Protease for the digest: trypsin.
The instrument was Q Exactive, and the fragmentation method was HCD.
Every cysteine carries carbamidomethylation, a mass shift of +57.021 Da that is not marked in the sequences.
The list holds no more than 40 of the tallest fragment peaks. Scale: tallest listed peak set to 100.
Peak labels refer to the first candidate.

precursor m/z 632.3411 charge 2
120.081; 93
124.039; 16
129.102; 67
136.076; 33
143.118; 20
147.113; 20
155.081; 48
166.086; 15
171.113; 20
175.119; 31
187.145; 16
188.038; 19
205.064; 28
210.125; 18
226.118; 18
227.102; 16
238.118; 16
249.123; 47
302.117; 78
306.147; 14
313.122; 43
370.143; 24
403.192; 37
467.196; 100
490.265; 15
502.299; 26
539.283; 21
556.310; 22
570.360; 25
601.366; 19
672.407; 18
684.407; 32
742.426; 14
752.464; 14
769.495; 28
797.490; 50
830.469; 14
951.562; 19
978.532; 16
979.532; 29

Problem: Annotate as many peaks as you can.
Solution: 166.086 y(1) +F, 313.122 y(2) +M[+15.9949], 370.143 y(3) +G, 467.196 y(4) +P, 570.360 b(6), 684.407 b(7) +N, 797.490 b(8) +I, 951.562 b(10) +PG, 249.123 y(2)-CH4SO, 306.147 y(3)-CH4SO, 769.495 a(8), 302.117 internal-PGM[+15.9949], 120.081 F immonium

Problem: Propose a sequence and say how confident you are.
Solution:
1) KLTGGLNIPGM[+15.9949]F, probability 99%